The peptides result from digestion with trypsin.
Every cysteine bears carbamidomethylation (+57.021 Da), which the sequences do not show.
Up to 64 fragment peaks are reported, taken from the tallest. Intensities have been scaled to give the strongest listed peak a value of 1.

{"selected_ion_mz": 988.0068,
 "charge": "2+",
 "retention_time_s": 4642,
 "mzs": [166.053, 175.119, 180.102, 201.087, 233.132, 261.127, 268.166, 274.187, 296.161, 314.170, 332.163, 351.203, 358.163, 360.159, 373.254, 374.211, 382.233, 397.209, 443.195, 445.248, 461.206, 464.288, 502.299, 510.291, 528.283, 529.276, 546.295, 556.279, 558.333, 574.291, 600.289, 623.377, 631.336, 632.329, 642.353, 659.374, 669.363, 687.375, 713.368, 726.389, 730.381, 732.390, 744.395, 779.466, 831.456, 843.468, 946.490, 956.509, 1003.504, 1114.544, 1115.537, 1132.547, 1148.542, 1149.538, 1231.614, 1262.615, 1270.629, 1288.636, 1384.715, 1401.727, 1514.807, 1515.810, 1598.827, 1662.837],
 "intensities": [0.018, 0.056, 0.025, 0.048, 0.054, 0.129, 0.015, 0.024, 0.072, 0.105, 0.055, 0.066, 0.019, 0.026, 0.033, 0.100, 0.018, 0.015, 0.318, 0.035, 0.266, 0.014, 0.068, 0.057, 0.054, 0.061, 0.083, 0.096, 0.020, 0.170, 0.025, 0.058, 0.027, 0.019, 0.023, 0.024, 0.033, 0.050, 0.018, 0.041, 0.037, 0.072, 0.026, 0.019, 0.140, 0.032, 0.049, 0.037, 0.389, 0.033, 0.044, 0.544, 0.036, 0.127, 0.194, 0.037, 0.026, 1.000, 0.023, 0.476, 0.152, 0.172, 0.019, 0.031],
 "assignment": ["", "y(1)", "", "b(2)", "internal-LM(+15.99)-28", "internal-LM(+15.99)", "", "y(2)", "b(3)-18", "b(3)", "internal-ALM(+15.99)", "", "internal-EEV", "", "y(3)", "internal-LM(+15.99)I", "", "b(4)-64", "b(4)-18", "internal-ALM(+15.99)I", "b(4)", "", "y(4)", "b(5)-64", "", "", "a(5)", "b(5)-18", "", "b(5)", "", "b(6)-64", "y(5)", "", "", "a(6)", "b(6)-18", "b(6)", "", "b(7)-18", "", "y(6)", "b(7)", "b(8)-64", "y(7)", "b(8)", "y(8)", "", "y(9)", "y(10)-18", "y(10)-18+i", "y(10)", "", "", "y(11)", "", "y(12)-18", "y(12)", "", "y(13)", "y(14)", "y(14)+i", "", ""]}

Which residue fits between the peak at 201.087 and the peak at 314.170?
The gap amounts to 113.083; the matching residue is leucine or isoleucine (L/I) at residue mass 113.084.

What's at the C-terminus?
Arginine, written R.

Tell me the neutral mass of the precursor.
Taking the proton mass 1.00728 off the m/z and then multiplying by 2 gives 1973.999 Da.

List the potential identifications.
EALM(+15.99)ILGVEGDVTEEVVR
P(correct): 0.99
Other candidates: none

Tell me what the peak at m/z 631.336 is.
What appears at m/z 631.336 is y(5), namely the last 5 residues (EEVVR), charge 1+.

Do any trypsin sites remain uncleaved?
Zero.

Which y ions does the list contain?
y1, y2, y3, y4, y5, y6, y7, y8, y9, y10, y11, y12, y13 and y14.

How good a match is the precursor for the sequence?
The error is +0.6 ppm relative to the theoretical m/z of 988.0063.